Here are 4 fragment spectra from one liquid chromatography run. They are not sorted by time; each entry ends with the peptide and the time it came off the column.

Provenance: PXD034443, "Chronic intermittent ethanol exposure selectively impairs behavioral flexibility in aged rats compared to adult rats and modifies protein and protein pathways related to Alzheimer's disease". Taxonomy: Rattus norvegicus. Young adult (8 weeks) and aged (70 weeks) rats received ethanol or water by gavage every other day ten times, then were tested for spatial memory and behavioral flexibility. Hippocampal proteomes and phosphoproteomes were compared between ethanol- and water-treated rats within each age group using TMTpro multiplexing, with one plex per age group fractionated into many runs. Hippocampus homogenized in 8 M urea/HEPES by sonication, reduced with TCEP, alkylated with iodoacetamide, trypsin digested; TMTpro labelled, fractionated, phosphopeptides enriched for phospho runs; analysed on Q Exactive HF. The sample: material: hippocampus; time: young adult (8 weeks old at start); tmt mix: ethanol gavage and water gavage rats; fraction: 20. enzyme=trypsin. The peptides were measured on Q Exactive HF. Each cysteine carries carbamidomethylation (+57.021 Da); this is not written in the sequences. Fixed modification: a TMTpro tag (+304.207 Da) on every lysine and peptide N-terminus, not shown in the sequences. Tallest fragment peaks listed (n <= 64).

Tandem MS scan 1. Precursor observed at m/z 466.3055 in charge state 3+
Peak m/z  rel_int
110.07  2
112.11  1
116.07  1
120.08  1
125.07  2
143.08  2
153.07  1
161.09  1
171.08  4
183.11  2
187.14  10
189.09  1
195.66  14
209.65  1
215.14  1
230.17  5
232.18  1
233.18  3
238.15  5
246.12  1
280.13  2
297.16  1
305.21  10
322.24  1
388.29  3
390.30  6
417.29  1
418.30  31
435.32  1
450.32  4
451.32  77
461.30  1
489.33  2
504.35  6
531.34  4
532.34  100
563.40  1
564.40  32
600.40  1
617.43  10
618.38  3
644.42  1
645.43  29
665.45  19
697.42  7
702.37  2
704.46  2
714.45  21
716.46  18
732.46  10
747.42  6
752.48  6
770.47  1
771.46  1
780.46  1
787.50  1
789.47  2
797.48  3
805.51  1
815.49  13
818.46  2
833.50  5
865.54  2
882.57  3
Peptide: INLSTLK
Match confidence: 99%
Peak labels: 161.09 internal ST-CO | 171.08 internal ST-H2O | 187.14 internal TL-CO | 189.09 internal ST | 215.14 internal TL | 305.21 intact tag | 390.30 a1+ | 418.30 b1+ | 451.32 y1+ | 504.35 a2+ | 532.34 b2+ | 564.40 y2+ | 617.43 a3+ | 645.43 b3+ | 665.45 y3+ | 704.46 a4+ | 714.45 b4-H2O+ | 732.46 b4+ | 752.48 y4+ | 805.51 a5+ | 815.49 b5-H2O+ | 833.50 b5+
Recorded at 70.0 min

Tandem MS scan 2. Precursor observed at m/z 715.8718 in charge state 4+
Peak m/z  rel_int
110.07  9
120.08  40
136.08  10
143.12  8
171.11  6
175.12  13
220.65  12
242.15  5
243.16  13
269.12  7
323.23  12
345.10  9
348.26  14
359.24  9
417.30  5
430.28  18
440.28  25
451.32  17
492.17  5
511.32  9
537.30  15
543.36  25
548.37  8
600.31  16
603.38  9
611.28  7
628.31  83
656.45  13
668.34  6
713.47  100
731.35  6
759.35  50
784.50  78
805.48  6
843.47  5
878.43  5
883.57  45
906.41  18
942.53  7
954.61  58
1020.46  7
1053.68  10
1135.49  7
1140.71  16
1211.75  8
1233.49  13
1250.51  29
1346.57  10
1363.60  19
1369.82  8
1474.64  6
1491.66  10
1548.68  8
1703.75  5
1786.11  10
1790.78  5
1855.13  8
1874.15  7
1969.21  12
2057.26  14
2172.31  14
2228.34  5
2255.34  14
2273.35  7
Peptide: YCMFNDDIQGTASVAVAGILAALR
Match confidence: 99%
Peak labels: 120.08 immonium F | 136.08 immonium Y | 143.12 internal VA-CO | 171.11 internal VA | 175.12 y1+ | 242.15 internal IQ | 345.10 internal NDD | 359.24 y3+ | 430.28 y4+ | 440.28 a1+ | 492.17 internal FNDD | 543.36 y5+ | 600.31 a2+ | 628.31 b2+ | 656.45 y6+ | 713.47 y7+ | 731.35 a3+ | 759.35 b3+ | 784.50 y8+ | 878.43 a4+ | 883.57 y9+ | 906.41 b4+ | 954.61 y10+ | 1020.46 b5+ | 1053.68 y11+ | 1135.49 b6+ | 1140.71 y12+ | 1211.75 y13+ | 1233.49 b7-NH3+ | 1250.51 b7+ | 1346.57 b8-NH3+ | 1363.60 b8+ | 1369.82 y15+ | 1474.64 b9-NH3+ | 1491.66 b9+ | 1548.68 b10+ | 1703.75 b12-NH3+ | 1790.78 b13-NH3+
Recorded at 101.6 min

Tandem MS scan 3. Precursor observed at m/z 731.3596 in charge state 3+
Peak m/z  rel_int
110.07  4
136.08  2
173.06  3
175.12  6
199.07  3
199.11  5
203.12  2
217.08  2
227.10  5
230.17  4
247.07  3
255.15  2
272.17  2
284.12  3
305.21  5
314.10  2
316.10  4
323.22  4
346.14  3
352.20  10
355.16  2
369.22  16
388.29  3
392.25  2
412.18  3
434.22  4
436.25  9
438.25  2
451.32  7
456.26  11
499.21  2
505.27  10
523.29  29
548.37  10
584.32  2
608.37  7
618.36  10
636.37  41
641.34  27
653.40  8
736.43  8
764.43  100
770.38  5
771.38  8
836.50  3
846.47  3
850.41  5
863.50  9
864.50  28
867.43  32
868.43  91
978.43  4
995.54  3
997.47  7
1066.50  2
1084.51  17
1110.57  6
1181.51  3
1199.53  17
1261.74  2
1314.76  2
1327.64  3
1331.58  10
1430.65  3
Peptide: MSLQVMDSEPEGQSPPR
Match confidence: 99%
Peak labels: 175.12 y1+ | 199.07 internal SE-H2O | 199.11 internal EP-CO | 217.08 internal SE | 227.10 internal EP | 247.07 internal MD | 255.15 y2-NH3+ | 272.17 y2+ | 284.12 internal PEG | 305.21 intact tag | 346.14 internal VMD | 352.20 y3-NH3+ | 369.22 y3+ | 412.18 internal PEGQ | 434.22 y8++ | 436.25 b1+ | 438.25 y4-H2O+ | 456.26 y4+ | 499.21 internal PEGQS | 505.27 b2-H2O+ | 523.29 b2+ | 584.32 y5+ | 608.37 a3+ | 618.36 b3-H2O+ | 636.37 b3+ | 641.34 y6+ | 736.43 a4+ | 764.43 b4+ | 770.38 y7+ | 846.47 b5-NH3+ | 850.41 y8-NH3+ | 863.50 b5+ | 867.43 y8+ | 1181.51 y11-NH3+
Recorded at 62.8 min

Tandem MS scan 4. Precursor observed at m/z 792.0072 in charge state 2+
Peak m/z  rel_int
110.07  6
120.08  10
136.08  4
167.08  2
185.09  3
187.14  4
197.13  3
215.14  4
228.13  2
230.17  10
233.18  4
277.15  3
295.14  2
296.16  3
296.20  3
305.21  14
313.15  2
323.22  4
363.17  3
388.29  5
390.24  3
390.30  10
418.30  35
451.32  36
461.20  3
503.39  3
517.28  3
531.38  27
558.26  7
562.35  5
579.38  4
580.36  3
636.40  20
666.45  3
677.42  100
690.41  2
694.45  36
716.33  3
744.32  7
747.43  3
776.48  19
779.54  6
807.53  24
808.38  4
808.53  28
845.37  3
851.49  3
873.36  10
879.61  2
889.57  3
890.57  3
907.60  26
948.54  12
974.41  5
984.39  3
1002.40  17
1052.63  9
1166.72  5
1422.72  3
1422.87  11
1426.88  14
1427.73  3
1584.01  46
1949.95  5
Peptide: LIYLVPEK
Match confidence: 99%
Peak labels: 136.08 immonium Y | 197.13 internal VP | 277.15 internal IY | 305.21 intact tag | 390.24 internal IYL | 390.30 a1+ | 418.30 b1+ | 451.32 y1+ | 503.39 a2+ | 531.38 b2+ | 562.35 y2-H2O+ | 580.36 y2+ | 666.45 a3+ | 677.42 y3+ | 694.45 b3+ | 776.48 y4+ | 779.54 a4+ | 807.53 b4+ | 889.57 y5+ | 890.57 y5+ iso1 | 1052.63 y6+
Recorded at 85.1 min